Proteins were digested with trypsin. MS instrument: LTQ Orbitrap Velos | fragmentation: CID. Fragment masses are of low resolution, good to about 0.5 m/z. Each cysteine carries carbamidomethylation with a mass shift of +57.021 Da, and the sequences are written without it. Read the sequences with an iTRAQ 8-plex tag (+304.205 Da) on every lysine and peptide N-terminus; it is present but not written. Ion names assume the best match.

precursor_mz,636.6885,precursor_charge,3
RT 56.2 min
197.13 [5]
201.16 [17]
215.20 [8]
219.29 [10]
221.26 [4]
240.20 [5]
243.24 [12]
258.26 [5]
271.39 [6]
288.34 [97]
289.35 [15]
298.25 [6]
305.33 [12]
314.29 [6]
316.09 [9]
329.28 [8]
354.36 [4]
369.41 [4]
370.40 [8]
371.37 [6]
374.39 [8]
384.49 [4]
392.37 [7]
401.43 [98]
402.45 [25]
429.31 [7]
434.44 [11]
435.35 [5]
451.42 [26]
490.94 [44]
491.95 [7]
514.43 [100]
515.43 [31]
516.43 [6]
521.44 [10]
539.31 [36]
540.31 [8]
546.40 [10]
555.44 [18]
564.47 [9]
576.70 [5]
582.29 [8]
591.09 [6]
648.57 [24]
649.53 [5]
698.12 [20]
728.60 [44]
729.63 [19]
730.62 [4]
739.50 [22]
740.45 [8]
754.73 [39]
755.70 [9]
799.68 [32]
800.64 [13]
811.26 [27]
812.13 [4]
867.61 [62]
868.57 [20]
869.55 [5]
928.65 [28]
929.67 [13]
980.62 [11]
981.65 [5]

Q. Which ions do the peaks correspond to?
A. 288.34 -> y2; 401.43 -> y3; 514.43 -> y4; 728.60 -> y6; 799.68 -> y7; 928.65 -> y8; 392.37 -> b1; 539.31 -> b2; 739.50 -> b4; 370.40 -> b4^2+; 980.62 -> b6; 490.94 -> b6^2+; 555.44 -> b7^2+; 591.09 -> b8^2+; 648.57 -> b9^2+; 698.12 -> b10^2+; 754.73 -> b11^2+; 811.26 -> b12^2+; 271.39 -> y2-NH3; 546.40 -> b7-H2O^2+; 521.44 -> y9^2+ or b2-H2O; 867.61 -> b13^2+ or b5; 402.45 -> y3 iso1; 515.43 -> y4 iso1; 540.31 -> b2 iso1; 729.63 -> y6 iso1; 740.45 -> b4 iso1; 800.64 -> y7 iso1; 929.67 -> y8 iso1; 981.65 -> b6 iso1

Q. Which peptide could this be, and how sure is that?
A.
* SM[Oxidation]AEQIEADVILLR, high

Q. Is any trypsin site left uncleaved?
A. The peptide contains none.

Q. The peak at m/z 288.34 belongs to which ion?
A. Assignment for m/z 288.34: y2, i.e. the last 2 residues (LR), charge 1+.